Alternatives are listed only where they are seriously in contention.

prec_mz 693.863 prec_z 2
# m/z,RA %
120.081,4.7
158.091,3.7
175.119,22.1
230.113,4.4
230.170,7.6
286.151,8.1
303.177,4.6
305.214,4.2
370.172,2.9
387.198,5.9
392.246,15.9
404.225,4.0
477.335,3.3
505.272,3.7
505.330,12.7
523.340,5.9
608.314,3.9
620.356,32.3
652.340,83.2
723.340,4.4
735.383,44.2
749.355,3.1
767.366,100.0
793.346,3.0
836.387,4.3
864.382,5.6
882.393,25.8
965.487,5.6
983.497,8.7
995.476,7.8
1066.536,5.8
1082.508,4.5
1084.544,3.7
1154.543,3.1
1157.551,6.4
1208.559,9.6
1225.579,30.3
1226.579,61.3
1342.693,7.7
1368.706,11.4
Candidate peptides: {"(+304.21)-SLN(+0.98)DFTTQR": "99%"}
Mods: a TMTpro tag on the N-terminus and deamidation on N3
Elemental formula: C53[13C]7H96N14[15N]2O21
Bonds covered: 8 of 8
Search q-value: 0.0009
Species: Mus musculus
Order not fixed by the main ion series: none
Fragment matches: 120.08 = imm(F), 158.09 = y1-NH3, 175.12 = y1, 230.11 = int(TQ), 286.15 = y2-NH3, 303.18 = y2, 305.21 = whole tag, 387.20 = y3-NH3, 392.25 = b1, 404.23 = y3, 477.34 = a2, 505.27 = y4, 505.33 = b2, 620.36 = b3, 652.34 = y5, 735.38 = b4, 749.36 = y6-H2O, 767.37 = y6, 864.38 = y7-H2O, 882.39 = y7, 965.49 = b6-H2O, 983.50 = b6, 995.48 = y8, 1066.54 = b7-H2O, 1084.54 = b7

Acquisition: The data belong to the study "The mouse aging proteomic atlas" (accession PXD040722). The sample analysed here came from Mus musculus. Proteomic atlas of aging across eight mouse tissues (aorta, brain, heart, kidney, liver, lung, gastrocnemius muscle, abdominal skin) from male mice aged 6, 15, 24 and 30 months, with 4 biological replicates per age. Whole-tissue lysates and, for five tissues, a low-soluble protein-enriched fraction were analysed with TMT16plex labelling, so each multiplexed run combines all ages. Protease for the digest: trypsin. Spectra from Orbitrap Fusion Lumos.